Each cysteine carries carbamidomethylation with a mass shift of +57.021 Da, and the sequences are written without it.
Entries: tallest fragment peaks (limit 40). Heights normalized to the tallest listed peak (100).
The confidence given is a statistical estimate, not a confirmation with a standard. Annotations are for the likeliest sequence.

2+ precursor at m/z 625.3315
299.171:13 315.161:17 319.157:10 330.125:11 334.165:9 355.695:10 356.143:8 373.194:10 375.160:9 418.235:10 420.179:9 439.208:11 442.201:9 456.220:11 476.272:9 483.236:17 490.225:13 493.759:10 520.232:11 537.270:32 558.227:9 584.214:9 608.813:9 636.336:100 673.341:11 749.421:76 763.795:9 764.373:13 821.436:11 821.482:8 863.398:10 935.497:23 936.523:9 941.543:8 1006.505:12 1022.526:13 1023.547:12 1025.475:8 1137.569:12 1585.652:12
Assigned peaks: 636.336 is y5, 749.421 is y6, 537.270 is y4, 935.497 is y7, 315.161 is b3, 483.236 is b4-H2O, 1022.526 is y8, 520.232 is y4-NH3
Putative peptide: LNSWIVFNEK, probability 99%
Modifications: none | Molecular formula: C59H88N14O16 | Calculated mass: 1248.6503 Da | Precursor mass error: -1.5 ppm | Intensity explained: 47% | Bond coverage: 5 of 9 | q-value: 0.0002 | Organism: Mus musculus | Neutral mass: 1248.648 Da | Order taken from the database: L1-N2, F7-K10

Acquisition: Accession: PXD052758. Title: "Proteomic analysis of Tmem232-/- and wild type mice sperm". Origin (species): Mus musculus. Sample conditions: material: sperm from caudal epididymis; time: 8 weeks old; multiplexed genotypes: Tmem232 knockout and wild type. For digestion, trypsin was used. Instrument for these spectra: timsTOF Pro. Multiply charged fragments may be listed at their singly charged m/z, since the data were charge-deconvoluted.